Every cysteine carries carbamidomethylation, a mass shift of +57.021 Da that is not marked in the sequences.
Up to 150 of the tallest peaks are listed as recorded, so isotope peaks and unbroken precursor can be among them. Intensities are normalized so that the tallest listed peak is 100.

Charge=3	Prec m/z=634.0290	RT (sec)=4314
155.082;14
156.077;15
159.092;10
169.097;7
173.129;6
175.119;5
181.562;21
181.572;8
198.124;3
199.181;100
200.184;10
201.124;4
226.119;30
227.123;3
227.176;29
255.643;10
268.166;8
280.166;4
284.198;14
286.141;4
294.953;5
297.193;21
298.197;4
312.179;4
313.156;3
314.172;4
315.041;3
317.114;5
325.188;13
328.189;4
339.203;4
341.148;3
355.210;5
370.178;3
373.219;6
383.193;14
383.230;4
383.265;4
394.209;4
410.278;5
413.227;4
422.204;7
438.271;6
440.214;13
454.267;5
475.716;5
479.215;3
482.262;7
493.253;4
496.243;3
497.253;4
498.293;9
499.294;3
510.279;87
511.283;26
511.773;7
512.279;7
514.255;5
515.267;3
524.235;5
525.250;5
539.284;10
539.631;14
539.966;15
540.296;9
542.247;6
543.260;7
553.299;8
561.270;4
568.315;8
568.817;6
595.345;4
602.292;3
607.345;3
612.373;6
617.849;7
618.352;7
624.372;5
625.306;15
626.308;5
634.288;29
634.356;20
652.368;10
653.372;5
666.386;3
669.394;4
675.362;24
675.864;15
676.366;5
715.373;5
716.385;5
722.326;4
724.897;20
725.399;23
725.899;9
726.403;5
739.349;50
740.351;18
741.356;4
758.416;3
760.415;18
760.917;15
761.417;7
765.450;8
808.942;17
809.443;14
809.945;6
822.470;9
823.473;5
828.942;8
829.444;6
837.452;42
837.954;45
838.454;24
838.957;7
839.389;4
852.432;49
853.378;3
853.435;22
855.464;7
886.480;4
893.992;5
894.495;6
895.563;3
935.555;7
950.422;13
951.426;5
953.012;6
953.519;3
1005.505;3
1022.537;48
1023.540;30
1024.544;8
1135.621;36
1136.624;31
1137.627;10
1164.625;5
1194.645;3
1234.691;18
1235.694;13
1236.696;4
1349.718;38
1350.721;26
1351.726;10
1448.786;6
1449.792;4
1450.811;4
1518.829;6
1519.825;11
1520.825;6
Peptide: LLGPAVDVLK[Acetyl]LNDPTRH (almost certain)
Matched intensity: 78%
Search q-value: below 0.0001
Protein: cAMP-dependent protein kinase regulatory subunit (BCY1, P07278)
Species: Saccharomyces cerevisiae
Peaks accounted for: 156.077: y(1); 312.179: y(2); 413.227: y(3); 510.279: y(4); 255.643: y(4)++; 625.306: y(5); 313.156: y(5)++; 739.349: y(6); 370.178: y(6)++; 852.432: y(7); 1022.537: y(8); 511.773: y(8)++; 1135.621: y(9); 568.315: y(9)++; 1234.691: y(10); 617.849: y(10)++; 1349.718: y(11); 675.362: y(11)++; 1448.786: y(12); 724.897: y(12)++; 1519.825: y(13); 760.415: y(13)++; 808.942: y(14)++; 539.631: y(14)+++; 837.452: y(15)++; 893.992: y(16)++; 227.176: b(2); 284.198: b(3); 666.386: b(7); 765.450: b(8); 493.253: y(4)-NH3; 722.326: y(6)-NH3; 1005.505: y(8)-NH3; 716.385: y(12)-NH3++; 828.942: y(15)-NH3++; 199.181: a(2); 155.082: internal GP; 169.097: internal PA; 226.119: internal GPA; 268.166: internal LGP; 286.141: internal AVD; 314.172: internal VDV; 325.188: internal GPAV; 328.189: internal DVL; 339.203: internal LGPA; 355.210: internal PTR; 383.193: internal PAVD; 383.265: internal VLK[Acetyl]; 440.214: internal LNDP; 482.262: internal PAVDV; 498.293: internal DVLK[Acetyl]; 595.345: internal PAVDVL; 200.184: a(2) isotope; 227.123: internal GPA isotope; 499.294: internal DVLK[Acetyl] isotope; 511.283: y(4) isotope; 512.279: y(8)++ isotope; 539.966: y(14)+++ isotope; 540.296: y(14)+++ 2nd isotope; 568.817: y(9)++ isotope; 618.352: y(10)++ isotope; 626.308: y(5) isotope; 675.864: y(11)++ isotope; 676.366: y(11)++ 2nd isotope; 725.399: y(12)++ isotope; 725.899: y(12)++ 2nd isotope; 726.403: y(12)++ 3rd isotope; 740.351: y(6) isotope; 741.356: y(6) 2nd isotope; 760.917: y(13)++ isotope; 761.417: y(13)++ 2nd isotope; 809.443: y(14)++ isotope; 809.945: y(14)++ 2nd isotope; 829.444: y(15)-NH3++ isotope; 837.954: y(15)++ isotope; 838.454: y(15)++ 2nd isotope; 838.957: y(15)++ 3rd isotope; 853.435: y(7) isotope; 894.495: y(16)++ isotope; 1023.540: y(8) isotope; 1024.544: y(8) 2nd isotope; 1136.624: y(9) isotope; 1137.627: y(9) 2nd isotope; 1235.694: y(10) isotope; 1236.696: y(10) 2nd isotope; 1350.721: y(11) isotope; 1351.726: y(11) 2nd isotope; 1449.792: y(12) isotope; 1520.825: y(13) isotope

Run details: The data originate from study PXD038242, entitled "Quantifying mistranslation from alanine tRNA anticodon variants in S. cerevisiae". Sample source (organism): Saccharomyces cerevisiae. Recorded for this sample: material: cells; medium: medium lacking leucine and uracil. Proteins were cut into peptides with trypsin. Fragmentation: HCD; instrument: Orbitrap Eclipse.